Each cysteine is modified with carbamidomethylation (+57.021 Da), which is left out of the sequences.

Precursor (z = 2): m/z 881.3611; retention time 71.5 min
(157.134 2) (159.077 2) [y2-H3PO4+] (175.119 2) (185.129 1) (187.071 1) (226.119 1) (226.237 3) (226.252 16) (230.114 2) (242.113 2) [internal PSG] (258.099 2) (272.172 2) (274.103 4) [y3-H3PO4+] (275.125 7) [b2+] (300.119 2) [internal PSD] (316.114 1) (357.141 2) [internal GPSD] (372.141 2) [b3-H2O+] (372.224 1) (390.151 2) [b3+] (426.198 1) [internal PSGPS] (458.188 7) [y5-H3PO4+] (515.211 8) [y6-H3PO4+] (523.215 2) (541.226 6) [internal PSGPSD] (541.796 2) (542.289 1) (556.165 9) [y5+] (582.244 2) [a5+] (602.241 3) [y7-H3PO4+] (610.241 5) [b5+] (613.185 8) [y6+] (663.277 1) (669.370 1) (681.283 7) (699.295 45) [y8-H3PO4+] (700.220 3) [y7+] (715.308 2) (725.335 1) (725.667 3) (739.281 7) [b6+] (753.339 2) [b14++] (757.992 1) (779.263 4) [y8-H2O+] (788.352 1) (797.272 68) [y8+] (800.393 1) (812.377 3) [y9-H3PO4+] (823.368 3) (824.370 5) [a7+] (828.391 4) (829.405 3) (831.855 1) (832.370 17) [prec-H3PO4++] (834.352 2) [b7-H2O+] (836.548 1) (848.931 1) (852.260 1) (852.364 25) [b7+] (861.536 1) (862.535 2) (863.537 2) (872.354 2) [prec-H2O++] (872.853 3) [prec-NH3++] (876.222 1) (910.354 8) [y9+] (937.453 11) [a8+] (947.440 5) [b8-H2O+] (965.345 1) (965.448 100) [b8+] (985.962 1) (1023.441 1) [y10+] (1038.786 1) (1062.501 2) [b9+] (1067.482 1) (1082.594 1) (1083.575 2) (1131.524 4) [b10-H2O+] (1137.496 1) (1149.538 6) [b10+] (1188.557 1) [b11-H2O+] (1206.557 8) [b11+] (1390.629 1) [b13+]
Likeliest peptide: HHDGYELLPSGPSDS[Phospho]A
Est. probability: 0.95
Close rivals: none found
Modifications: phosphorylation on S15
Formula: C72H105N20O30P
Monoisotopic mass: 1760.7043 Da
Precursor mass error: +1.9 ppm
Cleavages seen: 11 of 15

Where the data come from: The sample was taken from Arabidopsis thaliana. Conditions of this sample: strain: Col-0; genotype: wild type; material: root; treatment: abscisic acid (ABA); dose: 50 µM; time: 0 min; extract: phosphopeptide enrichment (HAMMOC). Enzyme: trypsin. Fragmentation by HCD; spectra measured on Q Exactive.